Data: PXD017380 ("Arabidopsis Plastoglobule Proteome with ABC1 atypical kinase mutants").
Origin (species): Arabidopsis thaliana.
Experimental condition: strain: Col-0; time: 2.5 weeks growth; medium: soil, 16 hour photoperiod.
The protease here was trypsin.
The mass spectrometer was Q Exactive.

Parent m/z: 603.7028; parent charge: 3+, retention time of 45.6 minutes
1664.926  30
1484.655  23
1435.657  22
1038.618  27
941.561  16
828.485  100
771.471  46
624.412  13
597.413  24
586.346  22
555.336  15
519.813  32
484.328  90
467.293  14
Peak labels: [(484.328, "y4"), (597.413, "y5 +L"), (828.485, "y7 +GC(+71.04)"), (941.561, "y8 +L"), (519.813, "y9²⁺ +P"), (555.336, "y10²⁺ +A"), (771.471, "b7"), (1038.618, "b10 +PLG"), (467.293, "y4-NH3")]
Peptide: FVVQLLAPLGC(+71.04)LPIVR
Confidence in the match: 40%
Runners-up: something else (60%)
Measured neutral mass: 1808.087 Da